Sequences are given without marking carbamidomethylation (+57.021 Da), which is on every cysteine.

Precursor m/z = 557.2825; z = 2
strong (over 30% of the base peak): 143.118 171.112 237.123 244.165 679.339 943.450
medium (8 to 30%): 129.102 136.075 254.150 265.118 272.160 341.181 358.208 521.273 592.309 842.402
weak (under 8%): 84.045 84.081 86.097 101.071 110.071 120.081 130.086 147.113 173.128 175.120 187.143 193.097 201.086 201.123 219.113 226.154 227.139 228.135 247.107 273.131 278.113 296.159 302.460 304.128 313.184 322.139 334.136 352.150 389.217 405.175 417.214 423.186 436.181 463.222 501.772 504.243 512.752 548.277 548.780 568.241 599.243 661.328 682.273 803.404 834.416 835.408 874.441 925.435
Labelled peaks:
- 84.081: imm K-NH3
- 129.102: y1-H2O
- 130.086: y1-NH3
- 136.075: imm Y
- 143.118: a2
- 147.113: y1
- 171.112: b2
- 173.128: int VT-CO
- 201.123: int VT
- 226.154: y2-H2O
- 227.139: y2-NH3
- 237.123: int TY-CO
- 244.165: y2
- 247.107: int TY-H2O
- 254.150: b3-H2O
- 265.118: int TY
- 272.160: b3
- 278.113: int YN
- 304.128: int YSA-H2O
- 322.139: int YSA
- 341.181: y3-NH3
- 352.150: int TYS
- 358.208: y3
- 417.214: b4-H2O
- 423.186: int TYSA
- 436.181: int SAYN
- 463.222: y8-H2O^2
- 504.243: b5-H2O
- 521.273: y4
- 548.277: precursor-H2O^2
- 592.309: y5
- 661.328: y6-H2O
- 679.339: y6
- 842.402: y7
- 925.435: y8-H2O
- 943.450: y8
Peptide call: AVTYSAYNPK
Match confidence: secure, 99%
Mods: none | Elemental formula: C51H76N12O16 | Calculated mass: 1112.5502 Da | Explained intensity: 88% | Cleavages seen: 8 of 9 | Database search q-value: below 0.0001 | Observed mass: 1112.550 Da | Residues whose order the peaks leave open: A1-V2

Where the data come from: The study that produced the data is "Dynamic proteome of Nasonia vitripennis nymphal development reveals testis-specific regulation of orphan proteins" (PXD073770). The biological material was derived from Nasonia vitripennis. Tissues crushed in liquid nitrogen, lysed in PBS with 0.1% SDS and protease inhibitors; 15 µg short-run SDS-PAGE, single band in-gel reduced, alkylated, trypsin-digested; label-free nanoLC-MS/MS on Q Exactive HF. Enzyme: trypsin. MS/MS acquired on Q Exactive HF.